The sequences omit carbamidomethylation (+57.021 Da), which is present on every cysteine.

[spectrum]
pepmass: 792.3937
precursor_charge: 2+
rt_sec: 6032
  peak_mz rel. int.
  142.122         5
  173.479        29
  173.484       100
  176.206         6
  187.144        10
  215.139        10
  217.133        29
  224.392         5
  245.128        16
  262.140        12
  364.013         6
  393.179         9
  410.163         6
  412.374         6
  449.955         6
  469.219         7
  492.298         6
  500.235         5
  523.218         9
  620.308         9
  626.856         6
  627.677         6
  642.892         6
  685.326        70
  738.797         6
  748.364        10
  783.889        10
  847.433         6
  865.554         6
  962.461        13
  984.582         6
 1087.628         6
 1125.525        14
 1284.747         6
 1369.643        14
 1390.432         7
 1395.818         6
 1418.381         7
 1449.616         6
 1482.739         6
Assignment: ITPFYDVQQVMDK
Confidence: 99%
PTMs: none | Chemical formula: C72H110N16O22S | Theoretical neutral mass: 1582.7701 Da | Matched intensity: 37% | Protein match: Peptidase M20 dimerisation domain-containing protein (CHLRE_02g105500v5, A8I459) | Organism: Chlamydomonas reinhardtii | Precursor neutral mass: 1582.773 Da | Order not shown by the fragments: I1-T2, P3-F4, Q9-V10, D12-K13
Ion assignments: 187.14: a2, 215.14: b2, 262.14: y2, 393.18: y3, 523.22: int(PFYD), 620.31: y5, 685.33: y11^2, 748.36: y6, 847.43: y7, 962.46: y8, 1125.53: y9, 1369.64: y11

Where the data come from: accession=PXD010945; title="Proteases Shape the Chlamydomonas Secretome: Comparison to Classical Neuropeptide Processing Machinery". Organism of origin: Chlamydomonas reinhardtii. Soluble mating secretome separated by SDS-PAGE, gel slices in-gel digested with trypsin; nanoUPLC C18 reversed-phase, 3-35% acetonitrile gradient, Orbitrap Fusion DDA; Mascot search. Sample details: material: soluble secretome of mating gametes; extract: SDS-PAGE gel slice, tryptic digest. The protein sample was treated with trypsin for digestion. The peptide ions were fragmented by HCD; the mass spectrometer was Orbitrap Fusion.